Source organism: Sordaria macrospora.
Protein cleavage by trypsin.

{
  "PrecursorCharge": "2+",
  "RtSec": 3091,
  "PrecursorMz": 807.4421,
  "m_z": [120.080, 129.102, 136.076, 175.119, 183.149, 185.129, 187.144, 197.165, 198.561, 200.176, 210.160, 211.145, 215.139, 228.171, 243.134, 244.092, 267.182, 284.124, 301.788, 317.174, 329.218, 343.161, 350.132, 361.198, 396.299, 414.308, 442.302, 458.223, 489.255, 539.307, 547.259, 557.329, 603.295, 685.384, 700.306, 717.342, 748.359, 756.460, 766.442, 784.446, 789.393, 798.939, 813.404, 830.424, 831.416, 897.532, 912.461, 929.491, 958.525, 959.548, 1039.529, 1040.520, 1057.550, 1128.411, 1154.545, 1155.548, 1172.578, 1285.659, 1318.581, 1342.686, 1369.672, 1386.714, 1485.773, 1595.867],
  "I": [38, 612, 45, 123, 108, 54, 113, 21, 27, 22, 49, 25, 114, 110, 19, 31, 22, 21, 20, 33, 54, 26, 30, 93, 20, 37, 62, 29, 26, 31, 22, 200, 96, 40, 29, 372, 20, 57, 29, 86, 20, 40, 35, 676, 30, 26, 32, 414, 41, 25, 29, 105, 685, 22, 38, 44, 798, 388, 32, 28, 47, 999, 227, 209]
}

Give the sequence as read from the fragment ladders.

Precursor record: m/z 807.4421 | charge 2+ | neutral mass 1612.870 Da.

y series, read from the C-terminus, beginning at water plus a proton (19.018):
y1 175.119: +156.101 = R
y2 361.198: +186.079 = W
y3 489.255: +128.057 = Q
y4 603.295: +114.040 = N
y5 717.342: +114.047 = N
y6 830.424: +113.082 = L/I
y7 929.491: +99.067 = V
y8 1057.550: +128.059 = Q
y9 1172.578: +115.028 = D
y10 1285.659: +113.081 = L/I
y11 1386.714: +101.055 = T
y12 1485.773: +99.059 = V
Between the last y ion and the whole peptide (MH+): 128.10 = K

Start at 1.007 (a proton) and follow the b series from the N-terminus:
b2 228.171: +227.164 = a gap that could be K + V
b3 329.218: +101.047 = T
b4 442.302: +113.084 = L/I
b5 557.329: +115.027 = D
b6 685.384: +128.055 = Q
b7 784.446: +99.062 = V
b8 897.532: +113.086 = L/I

The peptide assignment is KVTLDQVLNNQWR, for which the calculated mass is 1612.869 Da. The ladders do not distinguish L from I.

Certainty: confident, 99%
Peak assignments: {"y1+": 175.119, "internal TL-CO": 187.144, "a2+": 200.176, "b2-H2O+": 210.160, "b2-NH3+": 211.145, "internal TL": 215.139, "b2+": 228.171, "internal DQ": 244.092, "b3+": 329.218, "internal DQV": 343.161, "y2+": 361.198, "a4+": 414.308, "b4+": 442.302, "internal TLDQ": 458.223, "y3+": 489.255, "b5+": 557.329, "y4+": 603.295, "b6+": 685.384, "y5-NH3+": 700.306, "y5+": 717.342, "a7+": 756.460, "b7-H2O+": 766.442, "b7+": 784.446, "y6-NH3+": 813.404, "y6+": 830.424, "b8+": 897.532, "y7-NH3+": 912.461, "y7+": 929.491, "y8-NH3+": 1040.520, "y8+": 1057.550, "y9-NH3+": 1155.548, "y9+": 1172.578, "y10+": 1285.659, "y11-NH3+": 1369.672, "y11+": 1386.714, "y12+": 1485.773}